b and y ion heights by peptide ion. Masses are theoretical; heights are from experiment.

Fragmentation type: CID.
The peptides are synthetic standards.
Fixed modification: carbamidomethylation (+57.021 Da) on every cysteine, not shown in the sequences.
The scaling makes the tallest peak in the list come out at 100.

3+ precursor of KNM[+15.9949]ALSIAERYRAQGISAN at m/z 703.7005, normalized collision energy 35
(991.000,100) = y18 2+
(860.460,22) = y16 2+
(933.978,14) = y17 2+
(824.933,14) = b14 2+
(824.942,14) = y15 2+
(816.432,12) = y8
(989.020,12) = b18 2+
(768.400,10) = y14 2+
(725.385,9) = b12 2+
(568.302,6) = y10 2+
(974.498,6) = b9
(909.986,5) = b16 2+
(953.502,5) = b17 2+
(668.342,5) = y12 2+
(661.334,4) = b6
(845.455,3) = b8
(632.823,3) = y11 2+
(565.803,3) = b10 2+
(760.904,2) = b13 2+
(774.418,2) = b7
(724.884,2) = y13 2+
(979.496,2) = y9
(574.302,2) = b5
(291.130,1) = y3
(589.294,1) = y6
(243.145,1) = b2
(461.218,1) = b4
(461.235,1) = y5
(1135.597,1) = y10
(390.181,1) = b3
(1130.599,1) = b10
(423.231,1) = b8 2+
(404.214,1) = y4
(490.251,1) = y9 2+
(204.098,1) = y2
(331.171,1) = b6 2+
(1293.662,1) = b11
(231.112,1) = b4 2+
(1264.639,1) = y11

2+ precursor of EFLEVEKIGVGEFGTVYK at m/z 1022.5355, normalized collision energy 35
(1056.536,100) = y10
(900.446,48) = y8
(988.535,48) = b8
(1169.620,46) = y11
(1297.715,28) = y12
(1426.758,24) = y13
(999.515,22) = y9
(714.382,19) = y6
(1144.625,17) = b10
(747.356,16) = b6
(884.480,12) = y16 2+
(827.938,11) = y15 2+
(875.451,11) = b7
(1525.826,10) = y14
(618.313,9) = b5
(843.425,8) = y7
(1045.556,8) = b9
(763.417,8) = y14 2+
(1330.689,7) = b12
(1477.757,7) = b13
(519.245,6) = b4
(1734.895,6) = b16
(713.882,6) = y13 2+
(567.314,6) = y5
(649.361,5) = y12 2+
(1654.869,4) = y15
(310.176,4) = y2
(867.951,3) = b16 2+
(1201.646,3) = b11
(390.202,3) = b3
(739.382,3) = b13 2+
(949.483,3) = b17 2+
(601.327,3) = b11 2+
(767.893,3) = b14 2+
(1897.958,3) = b17
(409.245,2) = y3
(510.292,2) = y4
(500.261,2) = y9 2+
(585.314,2) = y11 2+
(665.848,2) = b12 2+
(1635.826,1) = b15
(1534.779,1) = b14
(523.282,1) = b9 2+
(1767.953,1) = y16

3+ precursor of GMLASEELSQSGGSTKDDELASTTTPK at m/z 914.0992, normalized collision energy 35
(1184.554,100) = y23 2+
(1220.072,66) = y24 2+
(955.453,41) = y19 2+
(1141.037,36) = y22 2+
(1011.995,34) = y20 2+
(705.378,30) = y7
(1018.460,27) = b20 2+
(847.908,23) = y17 2+
(1053.978,23) = b21 2+
(1076.516,23) = y21 2+
(634.341,21) = y6
(1276.614,21) = y25 2+
(1198.542,19) = b24 2+
(961.918,18) = b19 2+
(831.392,17) = b8
(1177.558,17) = y11
(818.462,16) = y8
(804.392,16) = y16 2+
(775.881,12) = y15 2+
(747.370,11) = y14 2+
(1046.482,10) = b10
(947.504,10) = y9
(653.330,9) = y12 2+
(839.883,9) = b17 2+
(897.397,8) = b18 2+
(1133.514,7) = b11
(1249.066,7) = b25 2+
(345.213,7) = y3
(1062.531,7) = y10
(1190.536,7) = b12
(703.854,7) = y13 2+
(718.308,7) = b7
(547.309,6) = y5
(1097.494,4) = b22 2+
(302.153,4) = b3
(373.190,4) = b4
(589.265,3) = b6
(589.283,3) = y11 2+
(782.370,3) = b16 2+
(460.222,3) = b5
(1435.637,3) = b15
(1247.557,3) = b13
(1334.589,2) = b14
(446.261,1) = y4
(918.424,1) = b9
(1148.018,1) = b23 2+
(1297.592,1) = b26 2+
(1563.732,1) = b16
(1305.653,1) = y12
(1493.733,1) = y14
(1550.754,1) = y15
(353.193,1) = y7 2+
(1406.701,1) = y13
(474.256,1) = y9 2+
(1793.786,1) = b18
(1678.759,1) = b17
(1922.828,1) = b19
(409.735,1) = y8 2+
(1694.808,1) = y17
(1909.899,1) = y19
(317.674,1) = y6 2+
(1822.866,1) = y18
(274.158,1) = y5 2+

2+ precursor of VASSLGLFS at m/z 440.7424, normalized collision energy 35
(710.372,100) = y7
(171.113,23) = b2
(628.366,23) = b7
(423.224,21) = y4
(775.435,20) = b8
(253.118,17) = y2
(623.340,7) = y6
(366.202,4) = y3
(458.261,3) = b5
(345.177,3) = b4
(258.145,3) = b3
(515.282,2) = b6
(536.308,1) = y5
(781.409,1) = y8

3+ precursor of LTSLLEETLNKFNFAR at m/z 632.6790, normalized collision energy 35
(841.449,100) = y14 2+
(741.391,27) = y12 2+
(684.849,23) = y11 2+
(555.806,23) = y9 2+
(621.851,18) = b11 2+
(891.973,13) = y15 2+
(797.933,10) = y13 2+
(507.267,5) = y4
(215.139,5) = b2
(654.336,5) = y5
(528.339,3) = b5
(505.283,2) = y8 2+
(448.741,2) = y7 2+
(393.224,2) = y3
(415.255,2) = b4
(695.385,1) = b12 2+
(752.406,1) = b13 2+
(391.719,1) = y6 2+
(657.382,1) = b6
(197.116,1) = y3 2+
(786.424,1) = b7
(887.472,1) = b8
(1114.599,1) = b10
(1000.556,1) = b9
(1242.694,1) = b11
(302.171,1) = b3
(246.156,1) = y2
(327.672,1) = y5 2+
(782.431,1) = y6
(825.940,1) = b14 2+
(861.459,1) = b15 2+
(254.137,1) = y4 2+
(1110.605,1) = y9
(1389.762,1) = b12
(1239.648,1) = y10
(1009.558,1) = y8